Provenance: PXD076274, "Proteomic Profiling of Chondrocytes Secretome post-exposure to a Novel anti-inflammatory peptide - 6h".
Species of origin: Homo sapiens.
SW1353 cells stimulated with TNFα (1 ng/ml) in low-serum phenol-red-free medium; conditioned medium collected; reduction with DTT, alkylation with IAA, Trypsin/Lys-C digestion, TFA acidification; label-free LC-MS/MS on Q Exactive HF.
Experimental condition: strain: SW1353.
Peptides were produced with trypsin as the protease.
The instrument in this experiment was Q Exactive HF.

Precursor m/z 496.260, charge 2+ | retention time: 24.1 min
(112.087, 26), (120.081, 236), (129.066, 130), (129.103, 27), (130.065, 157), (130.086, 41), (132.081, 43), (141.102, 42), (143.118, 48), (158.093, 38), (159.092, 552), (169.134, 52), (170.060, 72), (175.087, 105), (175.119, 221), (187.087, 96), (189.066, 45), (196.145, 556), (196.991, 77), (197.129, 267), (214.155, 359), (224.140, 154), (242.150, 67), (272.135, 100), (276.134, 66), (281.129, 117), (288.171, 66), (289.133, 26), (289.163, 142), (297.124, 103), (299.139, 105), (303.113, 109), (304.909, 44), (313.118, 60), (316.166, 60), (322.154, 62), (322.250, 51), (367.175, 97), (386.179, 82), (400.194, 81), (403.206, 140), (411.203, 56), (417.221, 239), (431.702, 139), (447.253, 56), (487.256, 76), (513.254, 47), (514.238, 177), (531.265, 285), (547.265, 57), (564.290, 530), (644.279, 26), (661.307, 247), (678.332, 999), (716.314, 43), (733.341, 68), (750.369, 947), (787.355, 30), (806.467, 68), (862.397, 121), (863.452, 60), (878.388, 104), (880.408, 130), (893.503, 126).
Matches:
  QIWFQNR 50%
  QLWFQNR 50%
Neutral mass: 990.505 Da
Ion assignments for the first candidate: 750.369 is y5, 159.092 is imm W, 564.290 is y4, 214.155 is a2, 417.221 is y3, 120.081 is imm F, 175.119 is y1, 224.140 is b2-18, 289.163 is y2, 272.135 is y2-17, 367.175 is y5-17^2+, 400.194 is y3-17, 487.256 is prec-18^2+, 733.341 is y5-17, 242.150 is b2, 276.134 is internal FQ, 863.452 is y6, 547.265 is y4-17, 411.203 is b3-17, 158.093 is y1-17, 112.087 is imm R-17